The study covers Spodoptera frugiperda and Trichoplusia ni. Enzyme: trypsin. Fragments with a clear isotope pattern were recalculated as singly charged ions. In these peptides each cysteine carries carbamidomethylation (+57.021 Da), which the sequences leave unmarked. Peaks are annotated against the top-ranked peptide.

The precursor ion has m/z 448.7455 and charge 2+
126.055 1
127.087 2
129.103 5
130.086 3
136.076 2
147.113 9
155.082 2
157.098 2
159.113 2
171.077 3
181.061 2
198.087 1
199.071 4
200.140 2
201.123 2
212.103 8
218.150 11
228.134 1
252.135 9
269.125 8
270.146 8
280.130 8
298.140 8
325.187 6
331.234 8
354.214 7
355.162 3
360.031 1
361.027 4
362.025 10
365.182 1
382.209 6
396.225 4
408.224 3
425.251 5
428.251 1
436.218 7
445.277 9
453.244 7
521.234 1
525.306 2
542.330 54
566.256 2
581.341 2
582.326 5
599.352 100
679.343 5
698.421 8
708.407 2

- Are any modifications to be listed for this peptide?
  Yes, namely cyclisation to pyroglutamate on the N-terminus.

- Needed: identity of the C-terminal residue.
  The residue is lysine (K).

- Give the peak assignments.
  147.113 = y1 +K, 218.150 = y2 +A, 331.234 = y3 +L, 445.277 = y4 +N, 542.330 = y5 +P, 599.352 = y6 +G, 698.421 = y7 +V, 199.071 = b2 +[-17.0265]-QS, 298.140 = b3 +V, 355.162 = b4 +G, 566.256 = b6 +PN, 679.343 = b7 +L, 129.103 = y1-H2O, 130.086 = y1-NH3, 200.140 = y2-H2O, 201.123 = y2-NH3, 428.251 = y4-NH3, 525.306 = y5-NH3, 582.326 = y6-NH3, 181.061 = b2-H2O, 280.130 = b3-H2O, 171.077 = a2, 270.146 = a3, 127.087 = internal GP-CO, 155.082 = internal GP, 157.098 = internal VG, 212.103 = internal PN, 228.134 = internal NL, 269.125 = internal GPN, 325.187 = internal PNL, 382.209 = internal GPNL, 396.225 = internal PNLA

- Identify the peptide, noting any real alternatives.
  #1 [-17.0265]-QSVGPNLAK: very high

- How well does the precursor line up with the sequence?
  Computed m/z 448.7454, giving +0.1 ppm error.

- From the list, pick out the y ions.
  y1, y2, y3, y4, y5, y6 and y7.